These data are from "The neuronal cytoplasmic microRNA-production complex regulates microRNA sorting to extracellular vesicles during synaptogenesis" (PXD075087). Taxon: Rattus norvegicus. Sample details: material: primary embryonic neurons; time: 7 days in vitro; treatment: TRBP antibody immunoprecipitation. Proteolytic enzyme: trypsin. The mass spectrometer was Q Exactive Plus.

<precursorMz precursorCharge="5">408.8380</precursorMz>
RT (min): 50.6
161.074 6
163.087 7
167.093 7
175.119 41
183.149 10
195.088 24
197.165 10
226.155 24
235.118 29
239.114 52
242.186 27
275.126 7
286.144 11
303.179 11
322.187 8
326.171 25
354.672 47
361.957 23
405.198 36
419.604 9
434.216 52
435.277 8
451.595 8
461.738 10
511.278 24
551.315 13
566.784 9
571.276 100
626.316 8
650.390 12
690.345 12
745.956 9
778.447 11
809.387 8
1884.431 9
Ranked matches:
  LKPKPIDVQVITHHMQR (55%)
  IKPKPVEVQVITHHMQR (35%)
Another sequence also explains some of the peaks.
Neutral mass: 2039.154 Da
Labelled peaks under the best match: y1 at 175.119; int KP at 226.155; int TH at 239.114; b2 at 242.186; int HH at 275.126; y4^2 at 286.144; y2 at 303.179; int PID at 326.171; y5^2 at 354.672; y6^2 at 405.198; y3 at 434.216; y7^2 at 461.738; y8^2 at 511.278; y9-NH3^2 at 566.784; y4 at 571.276; int PKPIDV at 650.390; y6 at 809.387